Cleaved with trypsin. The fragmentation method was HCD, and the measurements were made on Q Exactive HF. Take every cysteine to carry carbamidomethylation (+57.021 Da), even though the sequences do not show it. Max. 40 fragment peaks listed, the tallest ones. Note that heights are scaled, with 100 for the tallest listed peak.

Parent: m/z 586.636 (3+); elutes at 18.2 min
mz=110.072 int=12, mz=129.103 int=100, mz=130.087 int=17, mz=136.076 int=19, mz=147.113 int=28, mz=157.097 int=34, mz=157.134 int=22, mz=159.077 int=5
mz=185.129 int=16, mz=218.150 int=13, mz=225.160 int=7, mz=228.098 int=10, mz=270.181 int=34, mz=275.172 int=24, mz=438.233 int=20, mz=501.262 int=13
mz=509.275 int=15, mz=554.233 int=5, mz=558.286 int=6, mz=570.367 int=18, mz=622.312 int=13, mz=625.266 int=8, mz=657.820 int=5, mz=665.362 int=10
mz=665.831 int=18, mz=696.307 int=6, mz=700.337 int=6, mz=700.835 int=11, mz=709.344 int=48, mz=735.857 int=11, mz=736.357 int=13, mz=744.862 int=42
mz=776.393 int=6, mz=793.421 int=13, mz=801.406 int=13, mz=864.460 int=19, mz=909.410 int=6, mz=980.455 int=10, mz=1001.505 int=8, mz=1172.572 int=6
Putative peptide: GVIASSAGNHAQGVAYGAK
Match confidence: 0.99
Mods: none | Backbone bonds with an ion: 16 of 18 | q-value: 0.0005 | Residues the ladder does not order: G1-V2, G13-V14
Assignments: {"Imm-H": 110.07, "a2": 129.10, "y1-NH3": 130.09, "Imm-Y": 136.08, "y1": 147.11, "b2": 157.10, "internal IA-CO": 157.13, "internal AS": 159.08, "internal IA": 185.13, "y2": 218.15, "b3": 270.18, "y3": 275.17, "y4": 438.23, "y10^2+": 501.26, "y5": 509.28, "y11^2+": 558.29, "y13^2+": 622.31, "y7": 665.36, "y14^2+": 665.83, "y15-H2O^2+": 700.34, "y15-NH3^2+": 700.84, "y15^2+": 709.34, "y16-H2O^2+": 735.86, "y16-NH3^2+": 736.36, "y16^2+": 744.86, "y8-NH3": 776.39, "y8": 793.42, "y17^2+": 801.41, "y9": 864.46, "y12": 1172.57}